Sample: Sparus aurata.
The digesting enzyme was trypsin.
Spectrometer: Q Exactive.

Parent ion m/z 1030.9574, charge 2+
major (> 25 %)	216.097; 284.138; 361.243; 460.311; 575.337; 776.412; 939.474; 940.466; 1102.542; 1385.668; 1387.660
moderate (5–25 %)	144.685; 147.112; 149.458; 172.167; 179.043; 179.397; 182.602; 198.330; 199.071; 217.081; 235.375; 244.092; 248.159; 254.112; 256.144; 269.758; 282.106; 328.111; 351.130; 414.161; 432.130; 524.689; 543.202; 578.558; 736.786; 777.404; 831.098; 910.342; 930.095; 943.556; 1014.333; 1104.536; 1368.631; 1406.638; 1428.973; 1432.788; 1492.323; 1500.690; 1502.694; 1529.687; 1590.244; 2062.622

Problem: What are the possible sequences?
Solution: ESTNEDPWYYSNDVLTK
Confidence: high, 99%

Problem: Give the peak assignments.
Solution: 147.112 = y1 | 199.071 = b2-H2O | 217.081 = b2 | 248.159 = y2 | 361.243 = y3 | 414.161 = b4-H2O | 460.311 = y4 | 543.202 = b5-H2O | 575.337 = y5 | 776.412 = y7 | 939.474 = y8 | 1102.542 = y9 | 1368.631 = y11-NH3 | 1385.668 = y11 | 1500.690 = y12

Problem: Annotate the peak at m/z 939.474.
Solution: Assignment for m/z 939.474: y8, i.e. the last 8 residues (YSNDVLTK), charge 1+.

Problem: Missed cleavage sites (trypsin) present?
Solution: It has none.

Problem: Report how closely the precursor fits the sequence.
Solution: Theory gives m/z 1030.9578; the error is then -0.4 ppm.

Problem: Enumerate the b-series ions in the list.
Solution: b2.